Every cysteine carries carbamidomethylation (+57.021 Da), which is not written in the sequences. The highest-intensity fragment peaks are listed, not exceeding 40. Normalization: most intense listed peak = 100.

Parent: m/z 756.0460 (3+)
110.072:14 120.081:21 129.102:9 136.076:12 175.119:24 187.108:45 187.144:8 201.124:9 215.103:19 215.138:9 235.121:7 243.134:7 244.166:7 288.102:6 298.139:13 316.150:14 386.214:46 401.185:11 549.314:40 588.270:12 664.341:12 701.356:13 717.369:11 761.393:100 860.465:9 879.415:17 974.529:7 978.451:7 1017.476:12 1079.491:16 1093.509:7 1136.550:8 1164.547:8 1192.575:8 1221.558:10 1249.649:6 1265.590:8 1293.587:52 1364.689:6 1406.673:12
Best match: DVTLAQHHDFELVPDALW[Trp->Kynurenin]R (fairly high)
Formula: C102H152N28O31
Precursor mass error: -0.7 ppm
Bond coverage: 11 of 18
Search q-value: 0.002
Observed mass: 2265.116 Da
Order not shown by the fragments: D1-V2, L4-H8, A16-W18
Peaks accounted for: immonium H 110.07; immonium F 120.08; y1 175.12; a2 187.11; internal TL-CO 187.14; internal VT 201.12; b2 215.10; internal TL 215.14; internal EL 243.13; b3-H2O 298.14; b3 316.15; y4 549.31; y5 664.34; y6 761.39; y7 860.47; b9 1017.48; a10 1136.55; b10 1164.55; y10 1249.65; a11 1265.59; b11 1293.59; y11 1364.69; b12 1406.67

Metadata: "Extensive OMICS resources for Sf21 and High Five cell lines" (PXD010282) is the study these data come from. Species in the dataset: Spodoptera frugiperda and Trichoplusia ni. Sample conditions: strain: Sf21; material: cells; extract: tryptic peptides, high pH reversed-phase prefractionated; method: MaxQuant Andromeda peak list, HCD FTMS. Digestion of the proteins employed trypsin. The software merged each recognised isotope cluster into one peak at charge 1.